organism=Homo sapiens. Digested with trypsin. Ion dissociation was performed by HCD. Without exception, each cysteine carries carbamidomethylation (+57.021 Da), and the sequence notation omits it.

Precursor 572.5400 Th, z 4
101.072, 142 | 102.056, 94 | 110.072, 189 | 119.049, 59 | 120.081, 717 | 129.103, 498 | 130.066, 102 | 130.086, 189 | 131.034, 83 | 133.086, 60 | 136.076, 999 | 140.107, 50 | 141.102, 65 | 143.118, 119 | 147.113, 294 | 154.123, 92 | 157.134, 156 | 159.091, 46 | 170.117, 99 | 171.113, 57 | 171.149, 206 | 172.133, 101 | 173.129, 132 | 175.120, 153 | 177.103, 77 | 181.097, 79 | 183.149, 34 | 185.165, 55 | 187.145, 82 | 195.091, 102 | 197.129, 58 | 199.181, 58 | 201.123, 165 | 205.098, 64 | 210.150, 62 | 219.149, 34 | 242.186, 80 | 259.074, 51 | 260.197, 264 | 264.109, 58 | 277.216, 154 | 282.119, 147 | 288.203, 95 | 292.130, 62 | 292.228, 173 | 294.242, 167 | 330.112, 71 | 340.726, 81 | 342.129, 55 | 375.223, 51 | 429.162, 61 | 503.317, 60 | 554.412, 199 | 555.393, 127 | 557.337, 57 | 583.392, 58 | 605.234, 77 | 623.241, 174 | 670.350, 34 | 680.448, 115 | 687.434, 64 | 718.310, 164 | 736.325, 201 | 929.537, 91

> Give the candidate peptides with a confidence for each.
* GHSPEDIYQM(+15.99)ALNQALKDLK, confident

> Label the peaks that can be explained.
| m/z | ion |
|---|---|
| 147.113 | y1 |
| 260.197 | y2 |
| 375.223 | y3 |
| 503.317 | y4 |
| 687.434 | y6 |
| 929.537 | y8 |
| 557.337 | y10(2+) |
| 195.091 | b2 |
| 282.119 | b3 |
| 623.241 | b6 |
| 736.325 | b7 |
| 129.103 | y1-H2O |
| 130.086 | y1-NH3 |
| 242.186 | y2-H2O |
| 264.109 | b3-H2O |
| 605.234 | b6-H2O |
| 718.310 | b7-H2O |
| 342.129 | int PED |
| 429.162 | int SPED |
| 101.072 | Imm-Q |
| 102.056 | Imm-E |
| 110.072 | Imm-H |
| 136.076 | Imm-Y |